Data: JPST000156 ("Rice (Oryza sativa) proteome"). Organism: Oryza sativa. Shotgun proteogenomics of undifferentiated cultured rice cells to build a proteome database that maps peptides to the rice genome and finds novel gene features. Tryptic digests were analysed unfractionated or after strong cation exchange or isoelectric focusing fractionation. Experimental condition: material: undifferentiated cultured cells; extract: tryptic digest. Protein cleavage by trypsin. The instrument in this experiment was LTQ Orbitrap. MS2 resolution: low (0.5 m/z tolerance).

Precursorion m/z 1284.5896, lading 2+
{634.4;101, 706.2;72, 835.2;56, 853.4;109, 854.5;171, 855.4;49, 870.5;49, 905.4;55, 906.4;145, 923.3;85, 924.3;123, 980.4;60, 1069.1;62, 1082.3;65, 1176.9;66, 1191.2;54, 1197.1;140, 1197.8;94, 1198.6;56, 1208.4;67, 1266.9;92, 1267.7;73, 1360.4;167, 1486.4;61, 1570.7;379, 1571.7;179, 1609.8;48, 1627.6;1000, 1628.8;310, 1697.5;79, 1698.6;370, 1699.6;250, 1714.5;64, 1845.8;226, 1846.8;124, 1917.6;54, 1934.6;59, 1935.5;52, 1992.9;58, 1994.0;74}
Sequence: TNSEGSFFAGPLYDDIGYTVEASK (0.99)
Mods: none; Calculated monoisotopic mass: 2567.1704 Da; Precursor error: -2.2 ppm; Bond coverage: 12 of 23; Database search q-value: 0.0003; Order taken from the database: T1-N2, S3-E4, G5-S6, P11-L12, D15-I16, G17-Y18, T19-K24
Labelled peaks:
{634.4;101 = y6, 706.2;72 = b7-NH3, 835.2;56 = ?, 853.4;109 = b8-NH3, 854.5;171 = y8, 855.4;49 = y8 13C, 870.5;49 = ?, 905.4;55 = ?, 906.4;145 = ?, 923.3;85 = b9-H2O or y17 2+, 924.3;123 = b9-NH3, 980.4;60 = b10-H2O, 1069.1;62 = y20 2+, 1082.3;65 = y10, 1176.9;66 = y22 2+, 1191.2;54 = ?, 1197.1;140 = y11, 1197.8;94 = ?, 1198.6;56 = ?, 1208.4;67 = b12, 1266.9;92 = ?, 1267.7;73 = ?, 1360.4;167 = y12, 1486.4;61 = b14, 1570.7;379 = y14, 1571.7;179 = y14 13C, 1609.8;48 = y15-H2O, 1627.6;1000 = y15, 1628.8;310 = y15 13C, 1697.5;79 = b16-NH3, 1698.6;370 = y16, 1699.6;250 = y16 13C, 1714.5;64 = b16, 1845.8;226 = y17, 1846.8;124 = y17 13C, 1917.6;54 = b18-NH3, 1934.6;59 = b18, 1935.5;52 = b18 13C, 1992.9;58 = y18, 1994.0;74 = y18 13C}